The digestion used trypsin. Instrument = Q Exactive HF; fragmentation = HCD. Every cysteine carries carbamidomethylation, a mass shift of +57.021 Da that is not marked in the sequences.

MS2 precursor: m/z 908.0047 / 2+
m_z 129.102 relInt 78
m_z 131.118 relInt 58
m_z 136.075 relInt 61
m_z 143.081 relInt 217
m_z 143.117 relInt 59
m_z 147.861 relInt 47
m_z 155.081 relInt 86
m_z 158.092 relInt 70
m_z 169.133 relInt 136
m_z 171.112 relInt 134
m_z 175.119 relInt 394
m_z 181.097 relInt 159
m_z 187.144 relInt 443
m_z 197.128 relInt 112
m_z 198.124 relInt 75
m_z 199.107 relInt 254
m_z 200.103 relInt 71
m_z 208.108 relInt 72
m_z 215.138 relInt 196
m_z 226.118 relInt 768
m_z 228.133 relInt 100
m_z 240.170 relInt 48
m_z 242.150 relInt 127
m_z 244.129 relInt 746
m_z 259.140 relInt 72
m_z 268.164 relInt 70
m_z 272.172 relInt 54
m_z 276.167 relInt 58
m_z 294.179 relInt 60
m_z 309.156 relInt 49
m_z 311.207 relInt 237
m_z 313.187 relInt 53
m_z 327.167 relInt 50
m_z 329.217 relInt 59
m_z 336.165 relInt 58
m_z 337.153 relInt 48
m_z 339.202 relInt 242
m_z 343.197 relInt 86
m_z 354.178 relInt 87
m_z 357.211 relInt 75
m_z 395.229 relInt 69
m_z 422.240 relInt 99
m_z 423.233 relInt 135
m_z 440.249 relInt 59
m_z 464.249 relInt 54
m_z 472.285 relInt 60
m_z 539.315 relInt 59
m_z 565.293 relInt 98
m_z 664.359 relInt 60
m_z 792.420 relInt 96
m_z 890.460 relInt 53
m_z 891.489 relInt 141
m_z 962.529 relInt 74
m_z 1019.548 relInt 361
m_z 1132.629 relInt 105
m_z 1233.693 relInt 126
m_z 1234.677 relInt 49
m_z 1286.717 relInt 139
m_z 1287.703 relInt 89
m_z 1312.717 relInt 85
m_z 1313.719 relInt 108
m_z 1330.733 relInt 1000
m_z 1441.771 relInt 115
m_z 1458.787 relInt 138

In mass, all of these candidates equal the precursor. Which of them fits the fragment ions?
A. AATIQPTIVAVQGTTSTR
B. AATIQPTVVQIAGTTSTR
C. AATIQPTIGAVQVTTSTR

The peptide is AATIQPTIGAVQVTTSTR (C). Tally of matched b and y ions: 12 for A, 11 for B and 15 for C.

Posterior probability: 0.99
Fragment ions: 1330.73 (y13); 226.12 (b3-18); 244.13 (b3); 187.14 (internal-TI-28); 175.12 (y1); 1019.55 (y10); 199.11 (internal-PT); 339.20 (b4-18); 143.08 (b2); 215.14 (internal-TI); 181.10 (internal-PT-18); 891.49 (y8); 1458.79 (y14); 171.11 (internal-IG); 242.15 (internal-IQ); 1441.77 (y14-17); 197.13 (internal-TI-18); 1313.72 (y13-17); 1132.63 (y11); 228.13 (internal-VQ); 565.29 (y5); 792.42 (y7); 343.20 (internal-TIQ); 1312.72 (y13-18); 357.21 (b4); 962.53 (y9); 259.14 (y2-17); 158.09 (y1-17); 664.36 (y6); 329.22 (a4); 539.32 (internal-PTIGAV); 440.25 (internal-TIQP); 143.12 (internal-IG-28); 276.17 (y2); 464.25 (y4); 327.17 (internal-QPT); 309.16 (internal-QPT-18)